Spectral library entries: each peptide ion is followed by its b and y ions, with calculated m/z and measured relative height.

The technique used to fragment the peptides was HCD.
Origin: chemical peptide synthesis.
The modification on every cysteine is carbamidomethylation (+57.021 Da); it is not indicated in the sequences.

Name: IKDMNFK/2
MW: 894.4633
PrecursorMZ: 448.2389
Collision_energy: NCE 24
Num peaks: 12
147.113 4 y1
242.186 10 b2
294.181 4 y2
357.213 3 b3
391.697 54 y6²⁺
408.224 3 y3
488.254 1 b4
539.265 10 y4
602.297 1 b5
654.292 100 y5
749.365 1 b6
782.387 36 y6

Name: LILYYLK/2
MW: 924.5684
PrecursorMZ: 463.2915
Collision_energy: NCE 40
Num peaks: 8
147.113 100 y1
227.175 78 b2
260.197 87 y2
340.259 6 b3
423.260 64 y3
586.324 35 y4
699.408 42 y5
812.492 8 y6

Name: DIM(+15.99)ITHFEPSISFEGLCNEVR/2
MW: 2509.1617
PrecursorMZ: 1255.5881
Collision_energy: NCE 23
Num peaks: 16
175.119 16 y1
274.187 12 y2
376.154 16 b3
489.238 8 b4
590.285 12 b5
727.344 32 b6
847.409 23 y7
874.413 38 b7
960.949 37 y16²⁺
976.452 8 y8
1003.455 100 b8
1011.473 21 y17²⁺
1141.533 20 y19²⁺
1198.075 41 y20²⁺
1210.552 27 y10
1507.721 20 y13

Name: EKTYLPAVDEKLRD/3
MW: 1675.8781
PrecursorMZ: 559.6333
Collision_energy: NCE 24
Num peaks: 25
134.045 5 y1
258.145 10 b2
266.166 2 y4²⁺
290.146 1 y2
330.687 15 y5²⁺
359.193 7 b3
366.700 1 b6²⁺
388.201 5 y6²⁺
402.219 1 b7²⁺
403.230 5 y3
437.735 6 y7²⁺
473.254 2 y8²⁺
521.780 90 y9²⁺
531.325 3 y4
578.322 33 y10²⁺
635.340 4 b5
659.854 28 y11²⁺
660.367 22 y5
710.378 100 y12²⁺
775.394 14 y6
874.463 6 y7
945.500 3 y8
1017.525 2 b9
1042.553 14 y9
1155.637 1 y10